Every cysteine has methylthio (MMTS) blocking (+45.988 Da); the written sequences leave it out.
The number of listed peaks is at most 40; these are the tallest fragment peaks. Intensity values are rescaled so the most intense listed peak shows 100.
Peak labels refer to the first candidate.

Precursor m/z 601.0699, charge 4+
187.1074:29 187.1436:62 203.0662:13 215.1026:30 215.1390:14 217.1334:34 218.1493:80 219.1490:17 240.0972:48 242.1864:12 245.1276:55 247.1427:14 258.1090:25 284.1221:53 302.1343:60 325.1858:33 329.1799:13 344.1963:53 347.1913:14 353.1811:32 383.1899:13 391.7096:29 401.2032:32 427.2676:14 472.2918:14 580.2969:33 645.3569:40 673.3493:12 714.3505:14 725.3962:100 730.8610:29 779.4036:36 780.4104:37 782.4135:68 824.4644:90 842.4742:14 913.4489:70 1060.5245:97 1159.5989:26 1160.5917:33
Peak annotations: y2 +AK (218.1493), y3 +E (347.1913), y6 +NAI (645.3569), y7 +H (782.4135), y7++ (391.7096), y8 +M (913.4489), y9 +F (1060.5245), y10 +V (1159.5989), y10++ (580.2969), y12++ +SV (673.3493), y13++ +D (730.8610), b2 +EQ (258.1090), b7 (842.4742), y3-H2O (329.1799), b2-H2O (240.0972), b3-H2O (353.1811), b6-H2O (725.3962), b7-H2O (824.4644), int. SV (187.1074), int. DS (203.0662), int. VD (215.1026), int. PF-CO (217.1334), int. FV-CO (219.1490), int. LK (242.1864), int. PF (245.1276), int. FV (247.1427), int. VDS-H2O (284.1221), int. VDS (302.1343), int. PFV (344.1963), int. VVDS (401.2032), int. KPFV (472.2918)
Plausible peptides: {"EQLKPFVVDSVVFMHNAIEAK": "99%"}
Matched intensity: 83%
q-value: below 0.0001
Source protein: Adenylosuccinate synthetase (ADE12, P80210)
Location: 201-221
Organism: Saccharomyces cerevisiae
Measured neutral mass: 2400.250 Da
Order taken from the database: E1-Q2, L3-V7, S10-V11, N16-I18, A20-K21

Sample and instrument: Sample from Saccharomyces cerevisiae. The sample: material: whole cell lysate, affinity pulldown eluate; medium: YPD; time: mid-exponential phase. Digest: trypsin. Source instrument: Q Exactive.